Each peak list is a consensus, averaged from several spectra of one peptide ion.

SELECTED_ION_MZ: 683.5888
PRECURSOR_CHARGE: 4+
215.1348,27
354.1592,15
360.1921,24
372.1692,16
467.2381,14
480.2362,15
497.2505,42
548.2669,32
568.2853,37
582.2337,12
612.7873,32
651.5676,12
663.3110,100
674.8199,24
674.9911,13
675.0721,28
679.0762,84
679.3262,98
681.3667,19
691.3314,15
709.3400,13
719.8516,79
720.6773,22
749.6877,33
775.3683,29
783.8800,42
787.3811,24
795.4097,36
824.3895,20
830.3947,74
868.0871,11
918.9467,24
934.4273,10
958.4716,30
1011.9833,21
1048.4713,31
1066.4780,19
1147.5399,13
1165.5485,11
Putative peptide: EIEISHWGNVQITEHYNIAHGGAR [almost certain]
Chemical formula: C120H179N37O37
Monoisotopic mass: 2730.3263 Da
Explained intensity: 92%
Marked peaks: 360.1921 y4, 497.2505 y5, 568.2853 y6, 681.3667 y7, 795.4097 y8, 958.4716 y9, 548.2669 y10 2+, 612.7873 y11 2+, 663.3110 y12 2+, 719.8516 y13 2+, 480.2362 y13 3+, 783.8800 y14 2+, 918.9467 y17 2+, 1011.9833 y18 2+, 674.9911 y18 3+, 720.6773 y19 3+, 749.6877 y20 3+, 787.3811 y21 3+, 830.3947 y22 3+, 868.0871 y23 3+, 372.1692 b3, 709.3400 b6, 1066.4780 b9, 1165.5485 b10, 775.3683 y14-NH3 2+, 354.1592 b3-H2O, 467.2381 b4-H2O, 691.3314 b6-H2O, 934.4273 b8-H2O, 1048.4713 b9-H2O, 1147.5399 b10-H2O, 215.1348 a2, 679.0762 parent-H2O 4+, 679.3262 parent-NH3 4+

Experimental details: The origin of the sample is Zea mays. For these spectra the fragmentation method was CID.